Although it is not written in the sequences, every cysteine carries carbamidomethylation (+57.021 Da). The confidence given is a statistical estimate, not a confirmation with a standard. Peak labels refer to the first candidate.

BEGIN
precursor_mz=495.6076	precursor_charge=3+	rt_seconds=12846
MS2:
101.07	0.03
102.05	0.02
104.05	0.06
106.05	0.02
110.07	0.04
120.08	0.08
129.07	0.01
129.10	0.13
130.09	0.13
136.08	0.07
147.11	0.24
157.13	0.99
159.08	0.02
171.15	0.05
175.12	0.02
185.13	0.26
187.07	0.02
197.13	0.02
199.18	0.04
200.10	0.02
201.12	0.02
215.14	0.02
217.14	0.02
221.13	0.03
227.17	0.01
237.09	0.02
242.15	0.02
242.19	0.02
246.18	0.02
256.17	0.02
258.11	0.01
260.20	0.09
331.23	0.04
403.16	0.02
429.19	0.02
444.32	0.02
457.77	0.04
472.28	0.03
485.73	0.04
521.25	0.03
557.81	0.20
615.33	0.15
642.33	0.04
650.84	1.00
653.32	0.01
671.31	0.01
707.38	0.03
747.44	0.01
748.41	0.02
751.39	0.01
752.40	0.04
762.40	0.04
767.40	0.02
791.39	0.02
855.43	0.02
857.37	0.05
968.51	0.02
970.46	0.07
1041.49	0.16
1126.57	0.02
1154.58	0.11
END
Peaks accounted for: 147.11 is y1; 260.20 is y2; 331.23 is y3; 444.32 is y4; 457.77 is y8^2+; 557.81 is y10^2+; 615.33 is y11^2+; 650.84 is y12^2+; 707.38 is y13^2+; 185.13 is b2; 256.17 is b3; 855.43 is b8; 1041.49 is b10; 521.25 is b10^2+; 1154.58 is b11; 129.10 is y1-H2O; 130.09 is y1-NH3; 242.19 is y2-H2O; 642.33 is y12-NH3^2+; 157.13 is a2; 159.08 is int AD-CO; 187.07 is int AD; 258.11 is int EQ; 101.07 is imm(Q); 102.05 is imm(E)
Top candidate: AIADAEQRGELALK [0.50]; or AIADAEQRGELAIK [0.50]
Mass alone cannot separate the I and L versions.

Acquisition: Source species: Homo sapiens. Sample details: material: primary fallopian tube epithelial cells. For these spectra the fragmentation method was HCD.